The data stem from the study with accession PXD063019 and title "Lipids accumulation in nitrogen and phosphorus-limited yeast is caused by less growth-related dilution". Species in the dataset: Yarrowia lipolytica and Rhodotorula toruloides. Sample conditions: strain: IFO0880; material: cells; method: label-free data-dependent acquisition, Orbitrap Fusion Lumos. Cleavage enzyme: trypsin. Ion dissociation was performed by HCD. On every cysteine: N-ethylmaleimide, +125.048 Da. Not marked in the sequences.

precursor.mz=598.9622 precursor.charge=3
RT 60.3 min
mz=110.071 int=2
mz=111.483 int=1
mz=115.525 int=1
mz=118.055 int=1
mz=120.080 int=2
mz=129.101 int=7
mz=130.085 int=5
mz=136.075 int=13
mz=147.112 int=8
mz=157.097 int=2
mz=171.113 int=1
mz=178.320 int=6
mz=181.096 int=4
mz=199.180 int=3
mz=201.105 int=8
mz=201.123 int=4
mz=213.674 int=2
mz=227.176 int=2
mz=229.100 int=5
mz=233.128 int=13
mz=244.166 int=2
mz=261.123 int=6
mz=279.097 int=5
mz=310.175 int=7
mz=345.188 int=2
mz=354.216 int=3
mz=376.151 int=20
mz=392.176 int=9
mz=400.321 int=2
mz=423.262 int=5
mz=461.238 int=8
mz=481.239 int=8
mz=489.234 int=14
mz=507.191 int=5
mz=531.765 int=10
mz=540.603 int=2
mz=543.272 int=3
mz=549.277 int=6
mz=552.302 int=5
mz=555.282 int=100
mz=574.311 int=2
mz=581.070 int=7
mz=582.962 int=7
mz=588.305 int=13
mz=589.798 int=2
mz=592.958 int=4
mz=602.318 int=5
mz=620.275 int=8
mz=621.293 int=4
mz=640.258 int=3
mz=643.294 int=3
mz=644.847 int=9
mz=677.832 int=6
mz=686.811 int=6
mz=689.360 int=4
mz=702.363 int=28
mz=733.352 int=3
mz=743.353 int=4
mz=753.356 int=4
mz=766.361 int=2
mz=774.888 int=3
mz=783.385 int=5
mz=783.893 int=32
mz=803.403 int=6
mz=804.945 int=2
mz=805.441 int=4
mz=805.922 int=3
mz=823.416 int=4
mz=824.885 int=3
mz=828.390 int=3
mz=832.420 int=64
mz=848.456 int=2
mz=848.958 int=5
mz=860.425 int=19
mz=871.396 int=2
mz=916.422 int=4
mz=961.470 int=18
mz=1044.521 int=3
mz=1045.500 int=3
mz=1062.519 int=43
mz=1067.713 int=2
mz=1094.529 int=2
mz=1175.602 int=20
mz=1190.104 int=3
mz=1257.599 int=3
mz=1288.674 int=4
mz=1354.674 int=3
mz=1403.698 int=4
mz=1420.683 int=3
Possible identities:
1. MPYDIITTGNHELYK - near certain
PTMs: none
Formula: C81H123N19O25S
Error: -0.6 ppm
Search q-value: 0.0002
Precursor neutral mass: 1793.865 Da
Order not shown by the fragments: none
Interpreted peaks: 110.071 [H immonium] | 129.101 [y1-H2O] | 130.085 [y1-NH3] | 136.075 [Y immonium] | 147.112 [y1] | 199.180 [int. II-CO] | 201.105 [a2] | 227.176 [int. II] | 229.100 [b2] | 233.128 [int. PY-CO] | 261.123 [int. PY] | 279.097 [int. YD] | 310.175 [y2] | 345.188 [y5^2] | 376.151 [int. PYD] | 423.262 [y3] | 481.239 [y8^2] | 489.234 [int. PYDI] | 507.191 [b4] | 531.765 [y9^2] | 552.302 [y4] | 555.282 [y14^3] | 588.305 [y10^2] | 592.958 [parent-H2O^3] | 602.318 [int. PYDII] | 620.275 [b5] | 644.847 [y11^2] | 686.811 [b12^2] | 689.360 [y5] | 702.363 [y12^2] | 733.352 [b6] | 743.353 [b13^2] | 774.888 [y13-H2O^2] | 783.893 [y13^2] | 803.403 [y6] | 823.416 [y14-H2O^2] | 824.885 [b14^2] | 832.420 [y14^2] | 860.425 [y7] | 961.470 [y8] | 1045.500 [y9-NH3] | 1062.519 [y9] | 1175.602 [y10] | 1288.674 [y11] | 1403.698 [y12]